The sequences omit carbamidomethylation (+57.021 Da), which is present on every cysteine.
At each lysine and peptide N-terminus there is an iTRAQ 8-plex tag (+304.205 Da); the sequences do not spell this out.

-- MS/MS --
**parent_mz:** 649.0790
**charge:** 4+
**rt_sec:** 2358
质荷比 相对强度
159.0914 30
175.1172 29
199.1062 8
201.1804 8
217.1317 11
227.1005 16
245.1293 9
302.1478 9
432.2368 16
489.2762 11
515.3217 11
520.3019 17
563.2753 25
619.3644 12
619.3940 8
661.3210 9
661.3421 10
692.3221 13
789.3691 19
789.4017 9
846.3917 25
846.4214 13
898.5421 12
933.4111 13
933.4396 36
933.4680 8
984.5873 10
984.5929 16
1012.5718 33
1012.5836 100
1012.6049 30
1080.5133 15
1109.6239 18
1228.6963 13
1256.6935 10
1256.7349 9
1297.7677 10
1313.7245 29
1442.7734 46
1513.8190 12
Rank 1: ARPPTANPFGEAFSGPEMWAR (confidence 99%)
Mods: only the fixed ones
Intensity explained: 66%
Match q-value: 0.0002
Measured neutral mass: 2592.287 Da
Order not shown by the fragments: A1-A6, W19-A20
Fragment assignments: 175.1172 (y1), 432.2368 (y3), 563.2753 (y4), 692.3221 (y5), 789.3691 (y6), 846.3917 (y7), 933.4111 (y8), 1080.5133 (y9), 898.5421 (b6), 1012.5836 (b7), 1109.6239 (b8), 1256.6935 (b9), 1313.7245 (b10), 1442.7734 (b11), 1513.8190 (b12), 515.3217 (b2-NH3), 984.5873 (a7), 199.1062 (int(PT)), 217.1317 (int(PF-CO)), 227.1005 (int(PE)), 245.1293 (int(PF)), 302.1478 (int(PFG)), 159.0914 (immonium W)

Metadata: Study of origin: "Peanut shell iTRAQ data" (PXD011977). In terms of species, the sample is from Arachis hypogaea. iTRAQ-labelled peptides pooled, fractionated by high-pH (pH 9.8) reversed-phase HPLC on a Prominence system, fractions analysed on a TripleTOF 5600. Sample conditions: run type: fraction series; material: shell; extract: high-pH reversed-phase peptide fraction; itraq channels: mixed treatment conditions. The digesting enzyme was trypsin. Acquired on TripleTOF 5600.